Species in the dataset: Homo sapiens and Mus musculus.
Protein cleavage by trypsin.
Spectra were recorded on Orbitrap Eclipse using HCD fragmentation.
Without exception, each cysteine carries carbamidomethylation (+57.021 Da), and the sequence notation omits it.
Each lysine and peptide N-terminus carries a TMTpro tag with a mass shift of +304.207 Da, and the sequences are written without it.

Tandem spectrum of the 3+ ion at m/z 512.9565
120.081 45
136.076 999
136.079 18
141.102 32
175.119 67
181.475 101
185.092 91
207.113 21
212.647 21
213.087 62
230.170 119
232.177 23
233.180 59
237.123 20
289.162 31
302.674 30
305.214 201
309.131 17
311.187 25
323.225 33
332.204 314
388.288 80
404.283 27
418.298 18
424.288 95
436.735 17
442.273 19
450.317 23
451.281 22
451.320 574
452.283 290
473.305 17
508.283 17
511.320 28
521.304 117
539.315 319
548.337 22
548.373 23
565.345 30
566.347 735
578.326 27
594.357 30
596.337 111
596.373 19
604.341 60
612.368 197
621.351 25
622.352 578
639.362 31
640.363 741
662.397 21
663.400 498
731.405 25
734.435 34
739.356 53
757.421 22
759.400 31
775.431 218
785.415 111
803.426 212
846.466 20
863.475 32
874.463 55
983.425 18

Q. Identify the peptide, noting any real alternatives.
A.
* FSTYAPDK: 0.99

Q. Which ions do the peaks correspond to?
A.
120.081 → F immonium
136.076 → Y immonium
185.092 → int PD-28
213.087 → int PD
305.214 → cleaved tag
332.204 → y(3)^2+
424.288 → a(1)
451.320 → y(1)
452.283 → b(1)
511.320 → a(2)
521.304 → b(2)-18
539.315 → b(2)
548.337 → y(2)-18
566.347 → y(2)
612.368 → a(3)
622.352 → b(3)-18
640.363 → b(3)
663.400 → y(3)
734.435 → y(4)
775.431 → a(4)
785.415 → b(4)-18
803.426 → b(4)
846.466 → a(5)
874.463 → b(5)

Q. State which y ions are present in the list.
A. y1, y2, y3 and y4.

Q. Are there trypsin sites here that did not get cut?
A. No, none.